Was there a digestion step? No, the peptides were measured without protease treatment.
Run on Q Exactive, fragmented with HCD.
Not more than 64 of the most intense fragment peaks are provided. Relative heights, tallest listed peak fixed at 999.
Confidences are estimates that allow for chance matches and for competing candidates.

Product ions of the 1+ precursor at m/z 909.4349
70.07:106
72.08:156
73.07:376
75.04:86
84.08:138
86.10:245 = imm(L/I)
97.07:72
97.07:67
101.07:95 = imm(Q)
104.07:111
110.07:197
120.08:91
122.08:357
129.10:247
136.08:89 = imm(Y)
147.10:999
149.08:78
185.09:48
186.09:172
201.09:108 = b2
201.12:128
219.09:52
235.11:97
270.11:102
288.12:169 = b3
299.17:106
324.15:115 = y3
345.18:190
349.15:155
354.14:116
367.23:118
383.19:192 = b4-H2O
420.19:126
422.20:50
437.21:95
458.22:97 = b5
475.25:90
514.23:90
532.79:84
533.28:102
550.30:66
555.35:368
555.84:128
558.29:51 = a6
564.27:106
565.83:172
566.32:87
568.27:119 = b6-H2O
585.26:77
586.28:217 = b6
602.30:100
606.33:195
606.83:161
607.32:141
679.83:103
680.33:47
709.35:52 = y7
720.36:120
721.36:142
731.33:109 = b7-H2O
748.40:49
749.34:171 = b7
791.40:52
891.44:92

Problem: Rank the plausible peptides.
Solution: AESLGQYAA [99%]

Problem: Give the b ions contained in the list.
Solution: b2, b3, b5, b6 and b7.